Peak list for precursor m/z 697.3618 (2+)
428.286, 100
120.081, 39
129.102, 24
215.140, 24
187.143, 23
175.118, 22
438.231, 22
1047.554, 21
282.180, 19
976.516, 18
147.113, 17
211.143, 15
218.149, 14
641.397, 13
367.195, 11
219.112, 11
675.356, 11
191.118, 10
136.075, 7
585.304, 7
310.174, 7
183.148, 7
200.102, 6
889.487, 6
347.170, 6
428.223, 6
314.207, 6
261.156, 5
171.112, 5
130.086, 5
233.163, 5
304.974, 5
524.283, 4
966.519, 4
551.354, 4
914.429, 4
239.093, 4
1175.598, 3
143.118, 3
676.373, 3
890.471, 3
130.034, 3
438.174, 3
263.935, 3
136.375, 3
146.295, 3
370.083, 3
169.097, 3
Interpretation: FAQASTLTYHVR
Estimated confidence: 99%
Modified residues: none
Elemental formula: C63H96N18O18
Calculated mass: 1392.7150 Da
Share of listed intensity explained: 28%
Cleavages seen: 6 of 11
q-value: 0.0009
Residues whose order the peaks leave open: F1-A2, T6-L7, T8-V11
Annotated peaks: y1 (175.118), y5 (675.356), y7 (889.487), y8 (976.516), y9 (1047.554), y9++ (524.283), b2 (219.112), b3 (347.170), a2 (191.118), imm(F) (120.081), imm(Y) (136.075)

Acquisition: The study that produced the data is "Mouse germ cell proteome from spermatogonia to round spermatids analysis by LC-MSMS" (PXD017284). Material from Mus musculus was analysed. Conditions of this sample: material: male germ cells; fraction: fraction 5. Protease: trypsin. Peptides were fragmented with HCD and the spectra were recorded on Q Exactive HF.